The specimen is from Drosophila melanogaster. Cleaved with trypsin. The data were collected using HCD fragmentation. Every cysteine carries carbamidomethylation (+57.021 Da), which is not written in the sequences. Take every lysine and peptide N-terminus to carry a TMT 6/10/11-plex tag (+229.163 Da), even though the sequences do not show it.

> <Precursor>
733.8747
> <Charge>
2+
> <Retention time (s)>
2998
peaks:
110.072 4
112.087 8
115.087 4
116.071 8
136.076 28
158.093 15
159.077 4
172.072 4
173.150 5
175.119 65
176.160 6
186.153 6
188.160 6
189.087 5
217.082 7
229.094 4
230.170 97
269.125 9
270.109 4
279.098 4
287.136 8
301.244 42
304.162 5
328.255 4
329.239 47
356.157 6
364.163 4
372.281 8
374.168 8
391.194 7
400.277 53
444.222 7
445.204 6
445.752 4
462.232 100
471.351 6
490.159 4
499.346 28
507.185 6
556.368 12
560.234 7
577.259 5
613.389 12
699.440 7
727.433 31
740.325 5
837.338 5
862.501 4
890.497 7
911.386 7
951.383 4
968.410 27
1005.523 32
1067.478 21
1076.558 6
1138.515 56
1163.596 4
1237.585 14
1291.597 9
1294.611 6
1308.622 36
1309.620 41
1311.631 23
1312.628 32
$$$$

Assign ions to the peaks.
462.232 y4, 230.170 whole tag, 175.119 y1, 1138.515 y11, 400.277 b2, 329.239 b1, 301.244 a1, 1005.523 b8, 727.433 b6, 136.076 Imm-Y, 499.346 b3, 968.410 y9, 1067.478 y10, 158.093 y1-NH3, 613.389 b5, 556.368 b4, 374.168 y3-NH3, 372.281 a2, 112.087 Imm-R-NH3, 287.136 y2-NH3, 217.082 int SE, 560.234 y5-NH3, 911.386 y8, 890.497 b7, 444.222 y4-H2O, 391.194 y3, 699.440 a6, 471.351 a3, 445.204 y4-NH3, 1076.558 b9, 577.259 y5, 189.087 int SE-CO, 837.338 y7-NH3, 740.325 y6, 304.162 y2, 951.383 y9-NH3, 862.501 a7, 229.094 int GGN, 1163.596 b10, 159.077 int AS, 279.098 int YD, 172.072 int GN

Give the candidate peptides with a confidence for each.
VAVGGNYDASER (99%)

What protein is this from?
Aldehyde dehydrogenase type III, isoform Q (Aldh-III, A0A0C4DHC8), residues 369 to 380; it is shared, with other genes numbering 2.

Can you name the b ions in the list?
b1, b2, b3, b4, b5, b6, b7, b8, b9 and b10.

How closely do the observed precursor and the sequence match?
The error is -1.1 ppm relative to the theoretical m/z of 733.8755.